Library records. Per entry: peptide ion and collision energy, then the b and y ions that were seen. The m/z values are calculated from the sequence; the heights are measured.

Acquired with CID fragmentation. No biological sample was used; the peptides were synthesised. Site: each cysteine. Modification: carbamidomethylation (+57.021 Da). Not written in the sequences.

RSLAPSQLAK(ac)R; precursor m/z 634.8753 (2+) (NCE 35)
244.140 (9) <b(2)>
306.677 (1) <b(6)^2>
329.206 (12) <y(5)^2>
345.224 (4) <y(2)>
357.224 (8) <b(3)>
370.706 (5) <b(7)^2>
372.722 (1) <y(6)^2>
416.262 (8) <y(3)>
421.248 (11) <y(7)^2>
427.248 (2) <b(8)^2>
428.262 (60) <b(4)>
456.767 (4) <y(8)^2>
462.767 (5) <b(9)^2>
513.309 (4) <y(9)^2>
525.314 (6) <b(5)>
529.346 (11) <y(4)>
547.819 (5) <b(10)^2>
556.825 (10) <y(10)^2>
612.346 (23) <b(6)>
657.404 (8) <y(5)>
740.405 (29) <b(7)>
744.436 (10) <y(6)>
841.489 (85) <y(7)>
853.489 (30) <b(8)>
912.526 (31) <y(8)>
924.526 (67) <b(9)>
1025.610 (42) <y(9)>
1094.632 (100) <b(10)>
1112.642 (96) <y(10)>

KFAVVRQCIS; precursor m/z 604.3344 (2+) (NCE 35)
219.134 (3) <y(2)>
276.171 (3) <b(2)>
347.208 (2) <b(3)>
431.234 (1) <y(7)^2>
446.276 (6) <b(4)>
466.753 (2) <y(8)^2>
495.271 (16) <b(8)^2>
507.223 (2) <y(4)>
540.287 (4) <y(9)^2>
545.345 (5) <b(5)>
551.813 (100) <b(9)^2>
663.324 (9) <y(5)>
701.446 (4) <b(6)>
762.393 (17) <y(6)>
829.504 (3) <b(7)>
861.461 (11) <y(7)>
932.498 (23) <y(8)>
989.535 (6) <b(8)>
1079.567 (28) <y(9)>

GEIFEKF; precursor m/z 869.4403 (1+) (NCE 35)
294.181 (27) <y(2)>
300.155 (19) <b(3)>
423.224 (17) <y(3)>
447.224 (15) <b(4)>
570.292 (54) <y(4)>
576.266 (92) <b(5)>
683.376 (100) <y(5)>
704.361 (36) <b(6)>
812.419 (17) <y(6)>

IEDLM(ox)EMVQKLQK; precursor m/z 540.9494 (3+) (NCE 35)
243.134 (9) <b(2)>
258.679 (2) <y(4)^2>
358.161 (2) <b(3)>
372.242 (1) <y(6)^2>
437.763 (2) <y(7)^2>
502.284 (3) <y(8)^2>
575.802 (4) <y(9)^2>
632.344 (6) <y(10)^2>
644.409 (1) <y(5)>
689.857 (100) <y(11)^2>
743.477 (2) <y(6)>
747.323 (1) <b(6)>
754.378 (46) <y(12)^2>

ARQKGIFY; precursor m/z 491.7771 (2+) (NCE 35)
182.081 (9) <y(1)>
228.146 (7) <b(2)>
314.179 (9) <y(5)^2>
327.706 (7) <b(6)^2>
329.150 (70) <y(2)>
356.204 (4) <b(3)>
378.208 (11) <y(6)^2>
401.240 (100) <b(7)^2>
456.259 (2) <y(7)^2>
484.299 (24) <b(4)>
541.320 (9) <b(5)>
627.350 (7) <y(5)>
654.405 (89) <b(6)>
755.409 (4) <y(6)>
801.473 (9) <b(7)>

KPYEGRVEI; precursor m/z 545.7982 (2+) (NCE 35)
226.155 (13) <b(2)>
261.145 (5) <y(2)>
366.195 (2) <b(6)^2>
389.218 (3) <b(3)>
433.224 (4) <y(7)^2>
480.251 (30) <b(8)^2>
481.751 (100) <y(8)^2>
516.314 (3) <y(4)>
518.261 (58) <b(4)>
573.336 (25) <y(5)>
702.378 (40) <y(6)>
731.383 (1) <b(6)>
830.452 (2) <b(7)>
865.441 (54) <y(7)>
962.494 (95) <y(8)>

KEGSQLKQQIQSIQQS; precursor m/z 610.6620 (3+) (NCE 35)
234.108 (4) <y(2)>
362.167 (3) <y(3)>
450.251 (1) <b(8)^2>
475.251 (2) <y(4)>
514.280 (4) <b(9)^2>
562.283 (5) <y(5)>
570.822 (11) <b(10)^2>
594.323 (2) <y(10)^2>
634.852 (13) <b(11)^2>
643.341 (3) <b(6)>
678.367 (8) <b(12)^2>
690.342 (3) <y(6)>
734.910 (60) <b(13)^2>
798.939 (100) <b(14)^2>
862.968 (22) <b(15)^2>

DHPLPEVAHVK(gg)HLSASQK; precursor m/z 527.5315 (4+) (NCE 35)
217.124 (1) <y(4)^2>
253.093 (32) <b(2)>
317.182 (2) <y(6)^2>
385.711 (2) <y(7)^2>
416.898 (7) <y(10)^3>
433.241 (2) <y(4)>
440.577 (4) <y(11)^3>
446.570 (2) <b(11)^3>
463.230 (2) <b(4)>
473.600 (14) <y(12)^3>
492.257 (5) <b(12)^3>
498.749 (28) <b(9)^2>
506.780 (6) <y(8)^2>
516.615 (2) <y(13)^3>
520.273 (9) <y(5)>
548.965 (42) <y(14)^3>
556.315 (4) <y(9)^2>
558.962 (1) <b(14)^3>
582.641 (1) <b(15)^3>
586.660 (5) <y(15)^3>
611.652 (4) <b(16)^3>
619.011 (100) <y(16)^3>
624.844 (7) <y(10)^2>
633.357 (5) <y(6)>
654.338 (2) <b(17)^3>
660.363 (5) <y(11)^2>
669.352 (1) <b(11)^2>
689.325 (4) <b(6)>
709.897 (1) <y(12)^2>
737.881 (3) <b(12)^2>
770.416 (2) <y(7)>
774.418 (2) <y(13)^2>
788.394 (1) <b(7)>
822.944 (42) <y(14)^2>
859.431 (1) <b(8)>
879.487 (1) <y(15)^2>

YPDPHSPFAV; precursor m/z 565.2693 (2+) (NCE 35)
189.123 (3) <y(2)>
261.123 (4) <b(2)>
336.192 (1) <y(3)>
376.150 (16) <b(3)>
433.245 (13) <y(4)>
435.211 (1) <y(8)^2>
471.211 (14) <b(8)^2>
483.738 (30) <y(9)^2>
506.730 (100) <b(9)^2>
520.277 (11) <y(5)>
610.262 (12) <b(5)>
657.336 (1) <y(6)>
697.294 (12) <b(6)>
754.388 (16) <y(7)>
869.415 (6) <y(8)>
941.415 (10) <b(8)>
966.468 (2) <y(9)>
1012.452 (12) <b(9)>

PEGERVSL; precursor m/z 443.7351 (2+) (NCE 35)
132.102 (1) <y(1)>
219.134 (5) <y(2)>
227.103 (26) <b(2)>
284.124 (2) <b(3)>
285.138 (4) <b(5)^2>
334.672 (4) <b(6)^2>
378.188 (29) <b(7)^2>
413.167 (4) <b(4)>
474.303 (7) <y(4)>
569.268 (3) <b(5)>
603.346 (3) <y(5)>
660.367 (100) <y(6)>
668.336 (7) <b(6)>
755.368 (3) <b(7)>
789.410 (30) <y(7)>

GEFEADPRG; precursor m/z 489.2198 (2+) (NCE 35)
187.071 (9) <b(2)>
329.193 (75) <y(3)>
334.140 (14) <b(3)>
396.188 (100) <y(7)^2>
444.220 (34) <y(4)>
451.704 (6) <b(8)^2>
463.182 (34) <b(4)>
515.257 (42) <y(5)>
534.219 (23) <b(5)>
644.300 (29) <y(6)>
649.246 (31) <b(6)>
791.368 (19) <y(7)>

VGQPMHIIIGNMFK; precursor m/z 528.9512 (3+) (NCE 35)
157.097 (1) <b(2)>
285.156 (9) <b(3)>
355.189 (3) <y(6)^2>
382.208 (3) <b(4)>
425.222 (8) <y(3)>
438.742 (10) <b(8)^2>
468.273 (1) <y(8)^2>
495.284 (4) <b(9)^2>
523.794 (1) <b(10)^2>
536.802 (2) <y(9)^2>
539.265 (1) <y(4)>
596.286 (7) <y(5)>
602.323 (2) <y(10)^2>
650.849 (100) <y(11)^2>
709.370 (13) <y(6)>
714.878 (9) <y(12)^2>
743.389 (42) <y(13)^2>
763.392 (2) <b(7)>
822.454 (3) <y(7)>
876.476 (2) <b(8)>